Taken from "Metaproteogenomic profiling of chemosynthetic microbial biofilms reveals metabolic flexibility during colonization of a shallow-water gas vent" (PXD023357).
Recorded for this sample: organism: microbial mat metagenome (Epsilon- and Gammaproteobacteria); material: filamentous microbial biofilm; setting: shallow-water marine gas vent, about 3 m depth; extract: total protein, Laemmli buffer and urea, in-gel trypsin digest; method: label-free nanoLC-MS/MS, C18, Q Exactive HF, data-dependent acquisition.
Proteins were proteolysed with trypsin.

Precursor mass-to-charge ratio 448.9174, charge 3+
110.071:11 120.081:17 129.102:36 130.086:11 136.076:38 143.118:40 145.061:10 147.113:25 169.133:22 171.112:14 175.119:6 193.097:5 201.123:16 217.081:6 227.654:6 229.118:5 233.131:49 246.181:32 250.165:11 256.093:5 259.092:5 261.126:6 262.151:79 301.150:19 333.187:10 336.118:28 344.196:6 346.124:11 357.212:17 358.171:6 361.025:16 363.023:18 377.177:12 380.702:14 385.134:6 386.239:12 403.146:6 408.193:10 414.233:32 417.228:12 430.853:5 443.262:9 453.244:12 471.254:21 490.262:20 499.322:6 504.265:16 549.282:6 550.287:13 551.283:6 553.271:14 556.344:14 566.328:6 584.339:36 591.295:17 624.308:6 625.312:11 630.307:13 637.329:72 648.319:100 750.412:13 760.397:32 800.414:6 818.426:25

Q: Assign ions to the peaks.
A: y1 +K = 147.113; y2 +V = 246.181; y4 +EE = 504.265; y5 +S = 591.295; y6 +G = 648.319; y8 +GL = 818.426; b3 +GKD = 301.150; b4 +I = 414.233; b6 +IG = 584.339; b11²⁺ = 550.287; y1-H2O = 129.102; y1-NH3 = 130.086; y3-H2O = 357.212; y6-H2O = 630.307; y8-H2O = 800.414; b6-H2O = 566.328; a4 = 386.239; a6 = 556.344; SEE internal = 346.124; GSEE internal = 403.146

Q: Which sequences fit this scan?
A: GKDIIGLGSEEVK
P(correct): 99%
Probable second peptide in the scan: KC[+57.0215]LFPAAGYGTR, 3+, precursor 447.56. Ions: y1 = 175.119; y3 = 333.187; b4 = 549.282; y5 = 553.271; y6 = 624.308